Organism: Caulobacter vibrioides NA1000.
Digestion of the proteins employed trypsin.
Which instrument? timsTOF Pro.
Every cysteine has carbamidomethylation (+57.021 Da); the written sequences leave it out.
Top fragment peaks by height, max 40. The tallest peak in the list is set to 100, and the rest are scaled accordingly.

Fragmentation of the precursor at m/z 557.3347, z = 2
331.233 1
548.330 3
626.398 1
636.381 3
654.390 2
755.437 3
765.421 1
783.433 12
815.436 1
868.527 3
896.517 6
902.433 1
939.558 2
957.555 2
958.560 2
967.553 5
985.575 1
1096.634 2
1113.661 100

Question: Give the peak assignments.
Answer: 331.233 = y3 +LAK; 957.555 = y9; 654.390 = b6; 783.433 = b7 +E; 896.517 = b8 +L; 967.553 = b9 +A; 636.381 = b6-H2O; 765.421 = b7-H2O; 626.398 = a6; 755.437 = a7; 868.527 = a8; 939.558 = a9; 548.330 = prec-H2O^2; 1113.661 = prec; 958.560 = y9 iso1

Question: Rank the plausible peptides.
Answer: RPVLSTELAK (confidence 99%)

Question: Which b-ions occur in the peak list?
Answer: b6, b7, b8 and b9.

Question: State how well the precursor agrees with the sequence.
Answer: The calculated value is m/z 557.3350, and the resulting error is -0.5 ppm.